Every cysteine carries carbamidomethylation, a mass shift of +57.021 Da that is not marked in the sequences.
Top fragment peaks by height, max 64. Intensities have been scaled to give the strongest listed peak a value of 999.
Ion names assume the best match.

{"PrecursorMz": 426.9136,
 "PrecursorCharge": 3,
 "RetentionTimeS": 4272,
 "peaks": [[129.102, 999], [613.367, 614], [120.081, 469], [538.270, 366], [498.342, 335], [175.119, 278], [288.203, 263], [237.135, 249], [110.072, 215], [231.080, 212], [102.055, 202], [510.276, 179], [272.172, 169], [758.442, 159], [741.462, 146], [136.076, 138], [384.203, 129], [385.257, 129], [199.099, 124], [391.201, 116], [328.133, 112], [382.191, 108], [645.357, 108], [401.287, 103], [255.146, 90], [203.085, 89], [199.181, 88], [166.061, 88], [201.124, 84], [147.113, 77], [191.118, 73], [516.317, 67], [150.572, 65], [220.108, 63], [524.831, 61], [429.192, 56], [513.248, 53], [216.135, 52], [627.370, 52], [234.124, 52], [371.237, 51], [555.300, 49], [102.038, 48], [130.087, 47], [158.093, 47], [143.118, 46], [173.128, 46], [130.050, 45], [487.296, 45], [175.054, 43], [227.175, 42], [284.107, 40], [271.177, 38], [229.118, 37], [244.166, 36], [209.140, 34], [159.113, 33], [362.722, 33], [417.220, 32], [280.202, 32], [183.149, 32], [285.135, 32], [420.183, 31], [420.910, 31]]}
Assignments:
y1 +R: 175.119
y2 +P: 272.172
y3 +L: 385.257
y4 +L: 498.342
y5 +D: 613.367
y6 +K: 741.462
y6++: 371.237
y9++ +PPI: 524.831
b2 +M[+15.9949]T[-18.0106]: 231.080
b3 +P: 328.133
b5 +PI: 538.270
b7++ +KD: 391.201
y1-NH3: 158.093
y2-NH3: 255.146
y6-NH3++: 362.722
y9-NH3++: 516.317
b7-H2O++: 382.191
a2: 203.085
a5: 510.276
precursor-H2O+++: 420.910
Top hit: M[+15.9949]T[-18.0106]PPIKDLLPR [0.90]
Mods: oxidation on M1 and dehydration on T2
Elemental formula: C58H99N15O15S
Monoisotopic mass: 1277.7166 Da
Precursor mass error: +1.9 ppm
Bonds covered: 8 of 10
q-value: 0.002
From protein: Splicing factor 3B subunit 1 (SF3B1, O75533)
Residues: 1009-1019
Species: Homo sapiens
Precursor neutral mass: 1277.719 Da

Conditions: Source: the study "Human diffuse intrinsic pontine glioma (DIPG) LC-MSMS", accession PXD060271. The sample was prepared from Homo sapiens. The study examines how H3.3K27M oncohistones drive CREB5/ID1 expression to sustain stem-like states in diffuse intrinsic pontine glioma (DIPG) cells, and how CREB5 works with the chromatin remodeler BRG1. This dataset is an anti-Flag immunoprecipitation mass spectrometry experiment in DIPG cells, comparing a Flag-tagged bait with an empty vector control. The peptides result from digestion with trypsin. Spectra were recorded on Q Exactive HF using HCD fragmentation.